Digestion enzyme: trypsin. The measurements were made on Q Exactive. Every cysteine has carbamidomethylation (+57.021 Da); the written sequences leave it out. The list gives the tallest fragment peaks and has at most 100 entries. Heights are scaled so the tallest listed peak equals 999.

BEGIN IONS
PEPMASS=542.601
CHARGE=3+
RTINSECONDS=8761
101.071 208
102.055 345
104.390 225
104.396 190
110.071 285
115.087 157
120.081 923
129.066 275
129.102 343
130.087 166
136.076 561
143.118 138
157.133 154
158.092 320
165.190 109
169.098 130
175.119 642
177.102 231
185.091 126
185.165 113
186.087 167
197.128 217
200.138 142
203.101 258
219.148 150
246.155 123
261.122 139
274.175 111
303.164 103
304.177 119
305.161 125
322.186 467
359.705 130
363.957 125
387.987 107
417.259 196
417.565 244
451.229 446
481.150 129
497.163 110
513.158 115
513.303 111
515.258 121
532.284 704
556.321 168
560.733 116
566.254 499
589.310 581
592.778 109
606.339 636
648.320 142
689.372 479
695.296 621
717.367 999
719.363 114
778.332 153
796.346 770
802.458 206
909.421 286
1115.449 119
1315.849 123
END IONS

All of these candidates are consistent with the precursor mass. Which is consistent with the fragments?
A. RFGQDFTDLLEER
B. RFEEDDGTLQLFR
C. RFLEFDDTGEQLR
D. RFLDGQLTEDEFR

Answer: D (RFLDGQLTEDEFR). Matching b and y ions: 2 for A, 3 for B, 3 for C and 12 for D.

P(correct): 99%
Interpreted peaks: 101.071 is imm. Q; 102.055 is imm. E; 120.081 is imm. F; 158.092 is y_1-NH3+; 175.119 is y_1+; 186.087 is int GQ; 304.177 is b_2+; 305.161 is y_2-NH3+; 322.186 is y_2+; 417.259 is b_3+; 451.229 is y_3+; 515.258 is b_4-NH3+; 532.284 is b_4+; 566.254 is y_4+; 589.310 is b_5+; 689.372 is a_6+; 695.296 is y_5+; 717.367 is b_6+; 778.332 is y_6-H2O+; 796.346 is y_6+; 909.421 is y_7+